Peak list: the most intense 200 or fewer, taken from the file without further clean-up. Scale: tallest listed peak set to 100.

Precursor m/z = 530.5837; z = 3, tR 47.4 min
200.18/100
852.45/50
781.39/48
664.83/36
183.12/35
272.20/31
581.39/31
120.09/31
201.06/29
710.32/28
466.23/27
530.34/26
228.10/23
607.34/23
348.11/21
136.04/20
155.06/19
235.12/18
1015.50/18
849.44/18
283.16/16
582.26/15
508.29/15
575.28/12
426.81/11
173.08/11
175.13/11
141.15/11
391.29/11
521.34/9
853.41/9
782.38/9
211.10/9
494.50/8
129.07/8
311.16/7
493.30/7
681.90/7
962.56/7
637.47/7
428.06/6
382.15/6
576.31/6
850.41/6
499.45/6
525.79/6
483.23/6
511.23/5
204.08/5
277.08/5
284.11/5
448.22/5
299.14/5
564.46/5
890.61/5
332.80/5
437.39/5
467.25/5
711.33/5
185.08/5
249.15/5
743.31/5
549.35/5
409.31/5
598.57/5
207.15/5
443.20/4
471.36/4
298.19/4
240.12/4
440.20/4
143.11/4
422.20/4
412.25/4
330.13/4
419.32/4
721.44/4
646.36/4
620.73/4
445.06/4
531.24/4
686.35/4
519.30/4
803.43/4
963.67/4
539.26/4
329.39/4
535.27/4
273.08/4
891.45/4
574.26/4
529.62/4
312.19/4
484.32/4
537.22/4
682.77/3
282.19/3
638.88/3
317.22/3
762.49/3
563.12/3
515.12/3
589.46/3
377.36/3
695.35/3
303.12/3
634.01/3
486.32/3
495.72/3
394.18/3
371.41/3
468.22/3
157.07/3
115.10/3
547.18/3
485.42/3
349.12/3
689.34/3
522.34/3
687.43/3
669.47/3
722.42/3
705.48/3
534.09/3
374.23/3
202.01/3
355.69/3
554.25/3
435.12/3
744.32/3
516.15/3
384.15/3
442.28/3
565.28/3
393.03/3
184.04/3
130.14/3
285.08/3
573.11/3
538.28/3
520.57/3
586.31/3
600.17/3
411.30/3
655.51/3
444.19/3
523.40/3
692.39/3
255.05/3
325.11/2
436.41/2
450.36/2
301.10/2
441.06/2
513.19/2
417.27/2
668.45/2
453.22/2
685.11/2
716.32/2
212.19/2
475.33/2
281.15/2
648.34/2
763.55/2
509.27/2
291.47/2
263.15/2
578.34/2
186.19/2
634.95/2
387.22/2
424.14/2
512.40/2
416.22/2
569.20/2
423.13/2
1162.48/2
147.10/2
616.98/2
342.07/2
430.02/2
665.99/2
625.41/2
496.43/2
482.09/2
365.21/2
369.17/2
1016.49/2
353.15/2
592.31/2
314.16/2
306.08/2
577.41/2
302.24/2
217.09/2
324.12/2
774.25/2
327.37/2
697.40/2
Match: NIAEFYAAEDGHPR (prob. 99%)
PTMs: none
Elemental formula: C70H100N20O23
Monoisotopic mass: 1588.7270 Da
Precursor error: +1.4 ppm
Intensity explained: 39%
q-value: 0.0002
Stretches of unproven order: N1-I2, A3-F5
Fragment assignments:
120.09: imm F
136.04: imm Y
175.13: y1
200.18: a2
211.10: b2-NH3
228.10: b2
272.20: y2
391.29: y7(2+) or y3-H2O
409.31: y3
426.81: y8(2+)
466.23: y4
467.25: y4+i
508.29: y9(2+)
575.28: b5
576.31: b5+i
581.39: y5
582.26: y5+i
710.32: y6
711.33: y6+i
781.39: y7
782.38: y7+i
852.45: y8
853.41: y8+i
1015.50: y9
1016.49: y9+i

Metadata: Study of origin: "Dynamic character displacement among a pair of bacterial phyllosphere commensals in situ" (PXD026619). The study's record names Rhizobium sp. Leaf68 and Sphingomonas sp. Leaf257. Two leaf commensal bacteria, Sphingomonas Leaf257 and Rhizobium Leaf68, were recovered from Arabidopsis phyllosphere after mono- or co-colonization and their proteomes compared. Growth on agar served as a reference to in planta conditions. The aim was to test whether co-occurrence shifts proteome allocation. Proteins were subjected to digestion with trypsin. Instrument = Orbitrap Fusion; fragmentation = HCD. Fragment m/z values are accurate only to about 0.5.